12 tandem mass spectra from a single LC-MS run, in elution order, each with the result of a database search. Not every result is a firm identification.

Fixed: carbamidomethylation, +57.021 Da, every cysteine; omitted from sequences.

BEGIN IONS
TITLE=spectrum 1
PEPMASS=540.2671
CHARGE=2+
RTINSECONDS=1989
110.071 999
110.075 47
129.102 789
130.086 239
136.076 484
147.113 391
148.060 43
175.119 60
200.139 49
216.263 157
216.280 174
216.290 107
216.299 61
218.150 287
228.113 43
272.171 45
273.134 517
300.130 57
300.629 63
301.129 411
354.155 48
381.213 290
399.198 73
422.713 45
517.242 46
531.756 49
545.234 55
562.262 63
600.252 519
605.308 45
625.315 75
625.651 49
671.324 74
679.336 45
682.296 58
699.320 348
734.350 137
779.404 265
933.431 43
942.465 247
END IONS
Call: unknown

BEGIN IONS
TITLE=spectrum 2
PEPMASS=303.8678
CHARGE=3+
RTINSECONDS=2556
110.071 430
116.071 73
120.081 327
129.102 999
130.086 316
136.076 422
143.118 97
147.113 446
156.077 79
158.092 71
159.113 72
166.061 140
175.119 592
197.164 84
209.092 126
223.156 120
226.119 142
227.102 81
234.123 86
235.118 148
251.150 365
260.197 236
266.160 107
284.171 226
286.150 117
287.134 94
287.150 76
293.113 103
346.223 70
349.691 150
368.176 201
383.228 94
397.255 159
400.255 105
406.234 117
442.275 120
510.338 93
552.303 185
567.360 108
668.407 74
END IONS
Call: KLTGILHK
Confidence: very high, 98%
Other contenders: none found
Explained intensity: 41%
Annotated peaks:
Imm-H	110.071
y1-H2O	129.102
y1-NH3	130.086
y1	147.113
y2-H2O	266.160
y2	284.171
b4-NH3	383.228
y3	397.255
b4	400.255
y4	510.338
y5	567.360
y6	668.407

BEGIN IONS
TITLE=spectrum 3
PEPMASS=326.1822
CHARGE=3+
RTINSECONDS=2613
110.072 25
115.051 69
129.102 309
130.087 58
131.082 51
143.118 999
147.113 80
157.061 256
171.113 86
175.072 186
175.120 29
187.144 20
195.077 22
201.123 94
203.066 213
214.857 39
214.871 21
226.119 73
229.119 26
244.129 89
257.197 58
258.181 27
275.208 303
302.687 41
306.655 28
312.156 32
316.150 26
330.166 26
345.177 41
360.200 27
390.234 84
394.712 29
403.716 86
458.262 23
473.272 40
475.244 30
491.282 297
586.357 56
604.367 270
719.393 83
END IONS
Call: GISDLTDKK
Confidence: very high, 99%
Other contenders: none found
Explained intensity: 85%
Annotated peaks:
y1-H2O	129.102
y1-NH3	130.087
a2	143.118
y1	147.113
b2	171.113
internal SD-CO	175.072
internal IS	201.123
internal SD	203.066
internal DL	229.119
internal DK	244.129
y2-H2O	257.197
y2-NH3	258.181
y2	275.208
y5^2	302.687
internal DLT-H2O	312.156
internal ISD	316.150
internal DLT	330.166
internal TDK	345.177
y6^2	360.200
y3	390.234
y7-H2O^2	394.712
y7^2	403.716
internal LTDK	458.262
y4-H2O	473.272
y4	491.282
y5-H2O	586.357
y5	604.367
y6	719.393

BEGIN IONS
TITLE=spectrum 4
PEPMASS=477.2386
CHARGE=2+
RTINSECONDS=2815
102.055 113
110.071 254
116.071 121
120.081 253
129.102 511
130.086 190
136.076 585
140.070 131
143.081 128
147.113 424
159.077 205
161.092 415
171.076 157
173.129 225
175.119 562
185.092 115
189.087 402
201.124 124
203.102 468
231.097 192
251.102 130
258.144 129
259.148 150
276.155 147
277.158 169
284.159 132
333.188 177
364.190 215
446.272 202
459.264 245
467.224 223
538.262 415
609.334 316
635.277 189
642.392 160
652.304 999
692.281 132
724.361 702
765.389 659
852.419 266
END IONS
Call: TSLNAYER
Confidence: very high, 98%
Other contenders: none found
Explained intensity: 48%
Annotated peaks:
Imm-E	102.055
Imm-Y	136.076
a2	161.092
b2-H2O	171.076
internal SL-CO	173.129
y1	175.119
b2	189.087
internal SL	201.124
b3-H2O	284.159
y3	467.224
y4	538.262
y5-NH3	635.277
y5	652.304
y6	765.389
y7	852.419

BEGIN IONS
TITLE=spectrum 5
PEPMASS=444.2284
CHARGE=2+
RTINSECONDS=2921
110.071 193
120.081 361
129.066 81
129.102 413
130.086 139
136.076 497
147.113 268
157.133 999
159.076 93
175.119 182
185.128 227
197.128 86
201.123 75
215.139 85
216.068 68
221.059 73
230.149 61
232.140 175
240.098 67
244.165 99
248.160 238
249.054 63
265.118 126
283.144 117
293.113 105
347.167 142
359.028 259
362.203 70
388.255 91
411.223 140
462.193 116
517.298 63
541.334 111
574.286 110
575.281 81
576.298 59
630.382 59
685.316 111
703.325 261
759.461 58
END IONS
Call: AIEYYTK
Confidence: high, 95%
Other contenders: none found
Explained intensity: 56%
Annotated peaks:
y1-H2O	129.102
y1-NH3	130.086
Imm-Y	136.076
y1	147.113
a2	157.133
b2	185.128
y2-H2O	230.149
y2	248.160
internal YT	265.118
internal EY	293.113
y3	411.223
y4	574.286
y5-H2O	685.316
y5	703.325

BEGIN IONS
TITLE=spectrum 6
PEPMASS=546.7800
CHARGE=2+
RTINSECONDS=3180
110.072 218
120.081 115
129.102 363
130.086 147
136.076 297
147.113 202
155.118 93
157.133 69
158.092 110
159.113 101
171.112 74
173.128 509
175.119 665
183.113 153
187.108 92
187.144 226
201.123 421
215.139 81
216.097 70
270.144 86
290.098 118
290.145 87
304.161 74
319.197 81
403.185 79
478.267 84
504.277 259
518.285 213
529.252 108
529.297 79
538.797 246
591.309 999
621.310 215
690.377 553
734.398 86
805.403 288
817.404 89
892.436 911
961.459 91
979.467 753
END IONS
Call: LSSDVSSIER
Confidence: very high, 99%
Other contenders: none found
Explained intensity: 66%
Annotated peaks:
y1-NH3	158.092
internal VS-CO	159.113
a2	173.128
y1	175.119
b2-H2O	183.113
internal VS	187.108
b2	201.123
b3-H2O	270.144
internal SSD	290.098
y2	304.161
b4	403.185
y4	504.277
y5	591.309
y6	690.377
y7	805.403
y8	892.436
y9-H2O	961.459
y9	979.467

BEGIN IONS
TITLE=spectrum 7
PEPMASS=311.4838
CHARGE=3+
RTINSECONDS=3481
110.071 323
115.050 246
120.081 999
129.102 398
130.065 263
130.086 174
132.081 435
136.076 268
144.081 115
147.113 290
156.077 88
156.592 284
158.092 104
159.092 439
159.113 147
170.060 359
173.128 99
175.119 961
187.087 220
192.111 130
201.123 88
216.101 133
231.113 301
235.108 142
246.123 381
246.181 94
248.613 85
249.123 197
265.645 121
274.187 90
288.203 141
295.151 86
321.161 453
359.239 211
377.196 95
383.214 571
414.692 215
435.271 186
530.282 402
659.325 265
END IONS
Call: SWEFAHR
Confidence: high, 90%
Other contenders: none found
Explained intensity: 54%
Annotated peaks:
Imm-H	110.071
Imm-F	120.081
y2^2	156.592
y1-NH3	158.092
Imm-W	159.092
y1	175.119
y3^2	192.111
a2	246.123
y4^2	265.645
y2-NH3	295.151
y5-H2O^2	321.161
y3	383.214
y6-NH3^2	414.692
y4	530.282
y5	659.325

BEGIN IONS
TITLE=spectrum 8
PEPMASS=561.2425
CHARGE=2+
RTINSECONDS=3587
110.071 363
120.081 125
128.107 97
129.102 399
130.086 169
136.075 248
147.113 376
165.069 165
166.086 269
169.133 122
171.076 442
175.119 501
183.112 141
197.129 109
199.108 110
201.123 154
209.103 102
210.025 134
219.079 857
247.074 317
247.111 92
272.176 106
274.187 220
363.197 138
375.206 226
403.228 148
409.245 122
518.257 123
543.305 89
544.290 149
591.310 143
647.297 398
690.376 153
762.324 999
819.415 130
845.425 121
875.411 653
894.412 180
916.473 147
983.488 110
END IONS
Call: DMIDEDEVR
Confidence: very high, 99%
Other contenders: none found
Explained intensity: 44%
Annotated peaks:
y1	175.119
a2	219.079
b2	247.074
y2	274.187
y3	403.228
y4	518.257
y5	647.297
y6	762.324
y7	875.411

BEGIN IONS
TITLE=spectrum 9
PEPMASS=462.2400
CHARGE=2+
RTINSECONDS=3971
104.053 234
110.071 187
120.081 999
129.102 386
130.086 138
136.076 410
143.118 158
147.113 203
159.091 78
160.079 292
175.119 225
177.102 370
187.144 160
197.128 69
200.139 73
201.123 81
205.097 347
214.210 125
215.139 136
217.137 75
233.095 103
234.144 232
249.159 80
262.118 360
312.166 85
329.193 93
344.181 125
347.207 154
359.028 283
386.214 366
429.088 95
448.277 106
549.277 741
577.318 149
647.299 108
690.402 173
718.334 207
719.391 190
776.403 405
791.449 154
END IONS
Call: FGGIYGPGR
Confidence: very high, 98%
Other contenders: none found
Explained intensity: 49%
Annotated peaks:
Imm-F	120.081
Imm-Y	136.076
y1	175.119
a2	177.102
b2	205.097
b3	262.118
y3-NH3	312.166
y3	329.193
y4	386.214
y5	549.277
y8	776.403

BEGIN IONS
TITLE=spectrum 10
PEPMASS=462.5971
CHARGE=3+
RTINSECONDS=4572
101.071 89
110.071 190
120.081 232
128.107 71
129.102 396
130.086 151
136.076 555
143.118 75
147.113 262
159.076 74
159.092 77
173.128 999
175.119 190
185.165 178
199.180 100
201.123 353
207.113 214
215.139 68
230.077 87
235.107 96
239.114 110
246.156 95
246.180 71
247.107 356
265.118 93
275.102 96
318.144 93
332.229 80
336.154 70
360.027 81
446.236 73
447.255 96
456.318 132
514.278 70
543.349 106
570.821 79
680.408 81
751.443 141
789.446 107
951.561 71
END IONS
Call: TIAYSVAHSPLVK
Confidence: very high, 98%
Other contenders: none found
Explained intensity: 33%
Annotated peaks:
Imm-H	110.071
y1-H2O	129.102
y1-NH3	130.086
Imm-Y	136.076
y1	147.113
b2	215.139
y2	246.180
y4	456.318
y5	543.349
y6	680.408
y7	751.443

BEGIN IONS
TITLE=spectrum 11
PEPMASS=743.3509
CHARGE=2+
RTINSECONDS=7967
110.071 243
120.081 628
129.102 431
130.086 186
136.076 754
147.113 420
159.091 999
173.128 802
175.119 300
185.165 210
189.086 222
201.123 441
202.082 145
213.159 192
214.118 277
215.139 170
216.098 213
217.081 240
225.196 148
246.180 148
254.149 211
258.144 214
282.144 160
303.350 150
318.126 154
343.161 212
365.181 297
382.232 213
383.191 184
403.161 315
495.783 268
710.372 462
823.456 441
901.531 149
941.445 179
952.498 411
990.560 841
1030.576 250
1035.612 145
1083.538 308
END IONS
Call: SEWMEIGTYIEK
Confidence: very high, 98%
Other contenders: none found
Explained intensity: 42%
Annotated peaks:
y1-H2O	129.102
y1-NH3	130.086
Imm-Y	136.076
y1	147.113
Imm-W	159.091
a2	189.086
b2	217.081
y2-H2O	258.144
b3	403.161
y6	710.372
y7	823.456
y8	952.498
y9	1083.538

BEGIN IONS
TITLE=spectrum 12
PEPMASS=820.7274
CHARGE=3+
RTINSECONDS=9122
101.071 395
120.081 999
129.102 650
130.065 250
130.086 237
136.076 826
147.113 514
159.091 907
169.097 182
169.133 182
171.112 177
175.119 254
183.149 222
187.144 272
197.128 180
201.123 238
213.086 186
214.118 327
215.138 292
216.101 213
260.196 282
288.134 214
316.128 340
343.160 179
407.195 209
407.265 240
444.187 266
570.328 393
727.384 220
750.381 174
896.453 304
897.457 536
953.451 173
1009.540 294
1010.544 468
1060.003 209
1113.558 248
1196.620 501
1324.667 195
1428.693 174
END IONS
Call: unassigned

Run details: Conditions of this sample: organism: microbial mat metagenome (Epsilon- and Gammaproteobacteria); material: filamentous microbial biofilm; setting: shallow-water marine gas vent, about 3 m depth; extract: total protein, Laemmli buffer and urea, in-gel trypsin digest; method: label-free nanoLC-MS/MS, C18, Q Exactive HF, data-dependent acquisition. Digested with trypsin.